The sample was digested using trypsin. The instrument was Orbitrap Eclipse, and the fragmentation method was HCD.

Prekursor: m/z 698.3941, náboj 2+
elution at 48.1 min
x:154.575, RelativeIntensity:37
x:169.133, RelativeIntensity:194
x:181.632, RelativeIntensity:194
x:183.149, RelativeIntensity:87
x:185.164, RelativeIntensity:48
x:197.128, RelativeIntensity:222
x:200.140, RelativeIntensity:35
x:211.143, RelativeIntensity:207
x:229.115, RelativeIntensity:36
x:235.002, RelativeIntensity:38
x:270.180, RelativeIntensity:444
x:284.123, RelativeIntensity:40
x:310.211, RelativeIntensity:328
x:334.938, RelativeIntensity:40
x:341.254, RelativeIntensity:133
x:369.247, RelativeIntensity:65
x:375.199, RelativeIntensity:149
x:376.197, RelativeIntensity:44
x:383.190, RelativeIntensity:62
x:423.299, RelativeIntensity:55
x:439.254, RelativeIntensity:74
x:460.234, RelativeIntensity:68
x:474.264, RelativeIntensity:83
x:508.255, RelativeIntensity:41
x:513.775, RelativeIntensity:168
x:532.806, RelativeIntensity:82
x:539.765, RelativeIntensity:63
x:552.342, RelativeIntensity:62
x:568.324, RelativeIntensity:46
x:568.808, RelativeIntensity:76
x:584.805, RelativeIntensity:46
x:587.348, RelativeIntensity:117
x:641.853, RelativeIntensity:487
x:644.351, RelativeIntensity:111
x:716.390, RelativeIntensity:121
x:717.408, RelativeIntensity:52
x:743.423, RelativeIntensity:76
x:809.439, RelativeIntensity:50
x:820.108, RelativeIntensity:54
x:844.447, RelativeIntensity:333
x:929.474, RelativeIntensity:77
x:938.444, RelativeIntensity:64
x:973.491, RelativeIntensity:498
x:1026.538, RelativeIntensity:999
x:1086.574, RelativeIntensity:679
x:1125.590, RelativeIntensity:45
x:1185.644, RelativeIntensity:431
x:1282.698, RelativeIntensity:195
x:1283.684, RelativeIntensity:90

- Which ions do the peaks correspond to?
  375.199: y3
474.264: y4
587.348: y5
716.390: y6
844.447: y7
973.491: y8
1086.574: y9
1185.644: y10
1282.698: y11
641.853: y11²⁺
211.143: b2
310.211: b3
423.299: b4
552.342: b5
809.439: b7
584.805: y10-NH3²⁺
183.149: a2
169.133: int PV-CO
197.128: int PV
439.254: int PVLE

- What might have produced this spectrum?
  IPVLEQELVRAE - 99%

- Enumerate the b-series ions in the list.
  b2, b3, b4, b5 and b7.

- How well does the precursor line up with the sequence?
  The error is -2.4 ppm relative to the theoretical m/z of 698.3957.